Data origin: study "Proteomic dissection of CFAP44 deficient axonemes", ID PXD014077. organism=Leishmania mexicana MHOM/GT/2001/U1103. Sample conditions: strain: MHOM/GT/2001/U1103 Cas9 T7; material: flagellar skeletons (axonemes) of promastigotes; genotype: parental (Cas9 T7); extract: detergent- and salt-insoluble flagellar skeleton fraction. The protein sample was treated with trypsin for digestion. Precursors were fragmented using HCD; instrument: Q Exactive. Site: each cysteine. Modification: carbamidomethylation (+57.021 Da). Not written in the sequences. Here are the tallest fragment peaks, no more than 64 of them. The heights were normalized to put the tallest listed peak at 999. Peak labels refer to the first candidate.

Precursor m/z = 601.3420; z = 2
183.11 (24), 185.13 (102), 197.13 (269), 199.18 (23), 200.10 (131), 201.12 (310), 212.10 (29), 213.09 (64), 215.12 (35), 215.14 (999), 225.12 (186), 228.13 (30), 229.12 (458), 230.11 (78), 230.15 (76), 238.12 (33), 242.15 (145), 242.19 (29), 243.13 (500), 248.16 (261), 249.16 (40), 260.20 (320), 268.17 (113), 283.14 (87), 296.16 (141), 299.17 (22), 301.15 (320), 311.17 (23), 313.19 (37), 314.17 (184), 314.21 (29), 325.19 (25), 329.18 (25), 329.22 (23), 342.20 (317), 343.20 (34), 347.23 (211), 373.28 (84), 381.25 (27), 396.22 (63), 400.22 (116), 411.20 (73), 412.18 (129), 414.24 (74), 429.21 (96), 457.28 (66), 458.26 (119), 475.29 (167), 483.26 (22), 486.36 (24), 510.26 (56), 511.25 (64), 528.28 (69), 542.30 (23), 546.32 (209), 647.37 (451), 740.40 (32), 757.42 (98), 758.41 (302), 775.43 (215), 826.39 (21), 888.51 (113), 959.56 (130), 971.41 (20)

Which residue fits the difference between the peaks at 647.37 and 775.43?
It works out to 128.06, which fits glutamine (Q) (residue mass 128.06).

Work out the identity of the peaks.
y2 248.16
y3 347.23
y4 475.29
y5 546.32
y6 647.37
y7 775.43
y8 888.51
y9 959.56
b2 243.13
b3 314.17
y2-H2O 230.15
y3-H2O 329.22
y4-H2O 457.28
y4-NH3 458.26
y7-H2O 757.42
y7-NH3 758.41
b2-H2O 225.12
b3-H2O 296.16
a2 215.14
internal VT-H2O 183.11
internal LA 185.13
internal AQ 200.10
internal VT 201.12
internal QT-H2O 212.10
internal QV 228.13
internal QT 230.11
internal LQ 242.15
internal QTA-H2O 283.14
internal AQV 299.17
internal QTA 301.15
internal QVT-H2O 311.17
internal ALQ 313.19
internal LQT-H2O 325.19
internal QVT 329.18
internal LQT 343.20
internal TAQV 400.22
internal ALQT 414.24
internal QTAQ 429.21

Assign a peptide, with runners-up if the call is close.
ELALQTAQVTK (0.99)